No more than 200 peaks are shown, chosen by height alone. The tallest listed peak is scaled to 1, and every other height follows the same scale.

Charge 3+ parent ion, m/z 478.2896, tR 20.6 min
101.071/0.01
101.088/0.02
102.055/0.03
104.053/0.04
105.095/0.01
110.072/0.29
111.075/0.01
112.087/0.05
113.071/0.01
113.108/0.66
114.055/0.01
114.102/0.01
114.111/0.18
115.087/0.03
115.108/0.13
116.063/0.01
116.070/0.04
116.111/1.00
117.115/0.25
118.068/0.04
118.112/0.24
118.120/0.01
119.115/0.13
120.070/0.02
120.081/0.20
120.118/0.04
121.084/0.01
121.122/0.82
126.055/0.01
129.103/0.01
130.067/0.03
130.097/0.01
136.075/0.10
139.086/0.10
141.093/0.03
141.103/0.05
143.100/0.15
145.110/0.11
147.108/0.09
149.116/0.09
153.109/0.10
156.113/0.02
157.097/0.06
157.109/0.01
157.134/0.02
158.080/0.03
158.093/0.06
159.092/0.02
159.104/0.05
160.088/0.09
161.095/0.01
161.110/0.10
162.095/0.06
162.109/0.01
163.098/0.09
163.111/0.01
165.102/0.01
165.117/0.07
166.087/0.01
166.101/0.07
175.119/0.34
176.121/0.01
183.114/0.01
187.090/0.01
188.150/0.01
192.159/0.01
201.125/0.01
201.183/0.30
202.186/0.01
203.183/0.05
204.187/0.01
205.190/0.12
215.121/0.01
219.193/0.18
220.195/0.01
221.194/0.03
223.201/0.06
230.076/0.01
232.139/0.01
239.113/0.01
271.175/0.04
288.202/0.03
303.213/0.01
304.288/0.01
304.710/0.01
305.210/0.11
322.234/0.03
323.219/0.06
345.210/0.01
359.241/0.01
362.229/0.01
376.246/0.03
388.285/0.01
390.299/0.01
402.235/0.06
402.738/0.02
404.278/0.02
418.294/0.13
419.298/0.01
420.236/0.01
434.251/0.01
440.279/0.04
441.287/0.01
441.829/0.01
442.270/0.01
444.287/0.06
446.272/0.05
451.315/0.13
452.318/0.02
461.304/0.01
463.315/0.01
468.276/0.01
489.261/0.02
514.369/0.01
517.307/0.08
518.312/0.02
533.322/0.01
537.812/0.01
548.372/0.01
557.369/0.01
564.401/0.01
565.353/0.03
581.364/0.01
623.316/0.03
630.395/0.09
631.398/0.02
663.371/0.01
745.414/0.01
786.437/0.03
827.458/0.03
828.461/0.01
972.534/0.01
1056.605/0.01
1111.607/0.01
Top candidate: [iTRAQ8plex]-RLNDLASAIR (confident)
PTMs: an iTRAQ 8-plex tag on the N-terminus
Mass error: +0.4 ppm
Backbone bonds with an ion: 8 of 9
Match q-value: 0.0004
Residues the ladder does not order: L2-N3
Peak annotations: Imm-R-NH3 (112.087), reporter (113.108), reporter (114.102), reporter (114.111), reporter (115.108), reporter (116.111), reporter (117.115), reporter (118.112), reporter (118.120), reporter (119.115), reporter (120.118), reporter (121.122), y1-H2O (157.109), y1-NH3 (158.093), y1 (175.119), y1 13C (176.121), y2-NH3 (271.175), y2 (288.202), tag ion (305.210), y3 (359.241), b4^2 (402.235), b4^2 13C (402.738), y4 (446.272), b1 (461.304), y5 (517.307), y5 13C (518.312), b7^2 (537.812), b2-NH3 (557.369), y6 (630.395), y6 13C (631.398), y7 (745.414), b4-NH3 (786.437), y9 (972.534), b7-H2O (1056.605)

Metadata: Species: Acanthochromis polyacanthus. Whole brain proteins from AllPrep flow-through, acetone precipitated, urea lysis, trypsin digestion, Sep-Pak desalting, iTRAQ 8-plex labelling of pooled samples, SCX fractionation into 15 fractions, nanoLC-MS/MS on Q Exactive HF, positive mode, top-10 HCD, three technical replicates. enzyme=trypsin. The instrument was Q Exactive HF.